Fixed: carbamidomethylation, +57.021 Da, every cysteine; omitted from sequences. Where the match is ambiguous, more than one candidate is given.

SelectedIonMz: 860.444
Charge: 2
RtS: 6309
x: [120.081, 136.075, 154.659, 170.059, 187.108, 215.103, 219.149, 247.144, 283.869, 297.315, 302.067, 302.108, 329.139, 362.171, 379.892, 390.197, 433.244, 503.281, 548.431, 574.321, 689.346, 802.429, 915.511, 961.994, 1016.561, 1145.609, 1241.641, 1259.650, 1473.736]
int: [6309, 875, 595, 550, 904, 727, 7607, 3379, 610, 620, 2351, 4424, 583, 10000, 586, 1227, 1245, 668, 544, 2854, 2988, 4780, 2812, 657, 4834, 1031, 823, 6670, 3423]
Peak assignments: 362.17 is b3 | 219.15 is a2 | 1259.65 is y11 | 120.08 is immonium F | 1016.56 is y9 | 802.43 is y7 | 1473.74 is y13 | 247.14 is b2 | 689.35 is y6 | 574.32 is y5 | 915.51 is y8 | 390.20 is y3 | 1145.61 is y10 | 187.11 is VD-28 internal | 1241.64 is y11-18 | 215.10 is VD internal | 503.28 is y4
Sequences that fit:
  FVDVNETIIDALNEK	0.99
Modifications: none
Molecular formula: C76H122N18O27
Monoisotopic mass: 1718.8727 Da
Backbone bonds with an ion: 11 of 14
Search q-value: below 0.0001
Observed mass: 1718.873 Da

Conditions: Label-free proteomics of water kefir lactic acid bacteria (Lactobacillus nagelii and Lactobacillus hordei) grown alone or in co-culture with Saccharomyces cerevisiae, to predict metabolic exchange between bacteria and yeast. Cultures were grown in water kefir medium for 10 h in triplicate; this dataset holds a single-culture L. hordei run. Experimental condition: organism: Liquorilactobacillus hordei; strain: TMW 1.1822; material: whole culture cells; treatment: none (single culture); time: 10 hour; medium: water kefir medium. Cleavage enzyme: trypsin. How were the spectra acquired? On Q Exactive HF, using HCD.